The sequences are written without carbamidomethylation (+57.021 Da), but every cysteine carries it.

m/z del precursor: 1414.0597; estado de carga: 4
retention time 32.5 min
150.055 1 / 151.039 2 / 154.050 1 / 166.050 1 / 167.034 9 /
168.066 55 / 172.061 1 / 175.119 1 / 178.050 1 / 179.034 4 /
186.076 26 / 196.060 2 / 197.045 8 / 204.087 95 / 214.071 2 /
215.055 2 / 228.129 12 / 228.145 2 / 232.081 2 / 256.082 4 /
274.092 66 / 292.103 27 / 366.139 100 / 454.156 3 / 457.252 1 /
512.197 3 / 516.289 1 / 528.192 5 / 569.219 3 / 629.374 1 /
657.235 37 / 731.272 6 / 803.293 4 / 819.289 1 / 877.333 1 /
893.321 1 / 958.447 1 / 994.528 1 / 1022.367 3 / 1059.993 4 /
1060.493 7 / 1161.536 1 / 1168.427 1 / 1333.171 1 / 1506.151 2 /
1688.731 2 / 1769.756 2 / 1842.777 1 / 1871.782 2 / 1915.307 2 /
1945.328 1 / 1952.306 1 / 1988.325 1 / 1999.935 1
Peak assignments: 175.119 is y1+ +R | 516.289 is y4+ +NVQ | 629.374 is y5+ +L | 994.528 is y8+ +TTY | 168.066 is HexNAc-2H2O | 186.076 is HexNAc-H2O | 204.087 is HexNAc | 274.092 is NeuAc-H2O | 292.103 is NeuAc | 366.139 is HexHexNAc | 512.197 is HexHexNAcFuc | 528.192 is Hex2HexNAc | 657.235 is HexHexNAcNeuAc | 958.447 is Y0++ | 1059.993 is Y1++ | 1161.536 is Y2++ | 1060.493 is Y1++ isotope
Top candidate: QDQCIYNTTYLNVQR carrying about 3737 Da of N-glycan of unsettled composition, fairly confident
Precursor neutral mass: 5652.210 Da

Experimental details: Recorded for this sample: material: serum. For digestion, trypsin was used. Fragmentation was done with HCD.